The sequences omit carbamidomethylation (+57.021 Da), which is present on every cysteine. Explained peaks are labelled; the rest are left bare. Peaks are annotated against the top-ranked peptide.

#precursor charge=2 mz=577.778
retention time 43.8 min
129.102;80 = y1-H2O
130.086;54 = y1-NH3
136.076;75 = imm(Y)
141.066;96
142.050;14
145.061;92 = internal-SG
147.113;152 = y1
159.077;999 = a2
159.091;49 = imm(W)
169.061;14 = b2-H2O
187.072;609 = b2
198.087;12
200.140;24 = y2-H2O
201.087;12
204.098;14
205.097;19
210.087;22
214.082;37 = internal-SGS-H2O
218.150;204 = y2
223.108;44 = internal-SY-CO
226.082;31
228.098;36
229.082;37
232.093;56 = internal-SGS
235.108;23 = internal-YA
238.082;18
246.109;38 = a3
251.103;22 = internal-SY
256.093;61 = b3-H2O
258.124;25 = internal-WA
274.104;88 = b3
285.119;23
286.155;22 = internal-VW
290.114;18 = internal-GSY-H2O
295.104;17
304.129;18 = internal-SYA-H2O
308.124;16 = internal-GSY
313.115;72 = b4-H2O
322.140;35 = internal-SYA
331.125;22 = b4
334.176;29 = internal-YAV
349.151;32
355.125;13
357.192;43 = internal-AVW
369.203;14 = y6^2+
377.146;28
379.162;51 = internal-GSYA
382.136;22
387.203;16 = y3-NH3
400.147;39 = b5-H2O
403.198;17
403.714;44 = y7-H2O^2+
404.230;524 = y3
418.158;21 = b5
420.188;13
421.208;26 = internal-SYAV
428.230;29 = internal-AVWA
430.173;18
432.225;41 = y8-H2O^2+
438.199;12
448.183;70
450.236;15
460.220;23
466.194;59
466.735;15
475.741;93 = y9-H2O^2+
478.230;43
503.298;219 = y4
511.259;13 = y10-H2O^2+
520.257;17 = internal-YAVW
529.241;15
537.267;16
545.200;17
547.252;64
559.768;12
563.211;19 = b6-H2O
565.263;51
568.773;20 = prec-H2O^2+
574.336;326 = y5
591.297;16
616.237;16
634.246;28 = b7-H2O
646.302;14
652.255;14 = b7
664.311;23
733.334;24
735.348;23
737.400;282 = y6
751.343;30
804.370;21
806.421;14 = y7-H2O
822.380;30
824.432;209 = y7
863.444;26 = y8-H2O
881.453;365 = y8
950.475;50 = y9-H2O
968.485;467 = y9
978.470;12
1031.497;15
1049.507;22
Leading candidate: DASGSYAVWAK - near certain
Modified residues: none; Formula: C52H75N13O17; Monoisotopic mass: 1153.5404 Da; From protein: YkgG-like protein (SMUL_1317, A0AA86DXW8); Protein positions: 41-51; Precursor neutral mass: 1153.541 Da

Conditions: The study covers Sulfurospirillum multivorans and Sulfurospirillum cavolei NBRC 109482. Proteomics of Sulfurospirillum multivorans and Sulfurospirillum cavolei to study fermentative hydrogen production. Cells were grown on pyruvate alone (fermentation) or pyruvate with fumarate as electron acceptor (respiration), and their proteomes were compared to identify the hydrogenase and enzymes involved in fermentation. Experimental condition: material: cells; extract: crude extract, short SDS gel cleanup. The peptides result from digestion with trypsin. The instrument in this experiment was Orbitrap Fusion; ions were fragmented by HCD.